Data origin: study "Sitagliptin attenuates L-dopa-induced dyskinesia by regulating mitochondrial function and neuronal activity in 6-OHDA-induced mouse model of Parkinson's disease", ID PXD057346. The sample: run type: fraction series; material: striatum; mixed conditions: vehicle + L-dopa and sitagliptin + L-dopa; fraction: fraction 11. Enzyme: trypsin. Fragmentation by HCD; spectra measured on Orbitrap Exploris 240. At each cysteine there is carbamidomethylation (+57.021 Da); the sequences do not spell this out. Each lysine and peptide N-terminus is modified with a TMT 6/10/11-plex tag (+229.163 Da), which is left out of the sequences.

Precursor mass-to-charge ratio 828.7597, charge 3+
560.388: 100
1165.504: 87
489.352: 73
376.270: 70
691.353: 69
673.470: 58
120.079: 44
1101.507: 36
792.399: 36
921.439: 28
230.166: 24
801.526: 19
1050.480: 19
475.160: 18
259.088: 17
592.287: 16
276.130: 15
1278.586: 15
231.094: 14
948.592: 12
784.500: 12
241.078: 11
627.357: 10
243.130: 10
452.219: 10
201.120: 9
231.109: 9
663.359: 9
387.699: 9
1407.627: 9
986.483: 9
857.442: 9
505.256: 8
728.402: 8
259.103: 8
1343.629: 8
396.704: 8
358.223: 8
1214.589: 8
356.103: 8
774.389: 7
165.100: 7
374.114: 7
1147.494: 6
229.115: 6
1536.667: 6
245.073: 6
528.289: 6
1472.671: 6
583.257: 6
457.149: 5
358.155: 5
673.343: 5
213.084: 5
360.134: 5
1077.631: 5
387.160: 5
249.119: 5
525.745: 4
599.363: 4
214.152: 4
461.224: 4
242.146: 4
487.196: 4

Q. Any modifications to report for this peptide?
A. Yes, the peptide carries oxidation on M2.

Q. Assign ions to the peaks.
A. 376.27 is y1; 489.35 is y2; 560.39 is y3; 673.47 is y4; 801.53 is y5; 948.59 is y6; 1077.63 is y7; 358.22 is b1; 505.26 is b2; 592.29 is b3; 691.35 is b4; 792.40 is b5; 921.44 is b6; 1050.48 is b7; 1165.50 is b8; 1278.59 is b9; 1407.63 is b10; 1536.67 is b11; 784.50 is y5-NH3; 528.29 is b3-CH4SO; 627.36 is b4-CH4SO; 673.34 is b4-H2O; 728.40 is b5-CH4SO; 774.39 is b5-H2O; 857.44 is b6-CH4SO; 986.48 is b7-CH4SO; 1101.51 is b8-CH4SO; 1147.49 is b8-H2O; 1214.59 is b9-CH4SO; 1343.63 is b10-CH4SO; 1472.67 is b11-CH4SO; 663.36 is a4; 201.12 is int(VT); 213.08 is int(TE-H2O); 214.15 is int(QL-CO); 229.12 is int(DL); 231.09 is int(TE); 241.08 is int(EE-H2O); 242.15 is int(QL); 243.13 is int(LE); 245.07 is int(ED); 259.09 is int(EE); 276.13 is int(FQ); 356.10 is int(EED-H2O); 358.16 is int(EDL); 360.13 is int(TEE); 374.11 is int(EED); 475.16 is int(TEED); 487.20 is int(EEDL); 120.08 is imm. F; 230.17 is whole tag

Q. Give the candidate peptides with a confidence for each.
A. {"QM[Oxidation]SVTEEDLEEFQLALK": 0.99}

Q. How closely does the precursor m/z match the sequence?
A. The computed m/z is 828.7696; the error is therefore -12.0 ppm.

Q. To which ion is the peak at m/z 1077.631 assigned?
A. The ion y7 accounts for m/z 1077.631: the last 7 residues (EFQLALK), charge 1+.

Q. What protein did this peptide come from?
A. N-terminal EF-hand calcium-binding protein 1 (Necab1, Q8BG18), residues 257 to 273.

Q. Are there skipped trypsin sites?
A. There are none.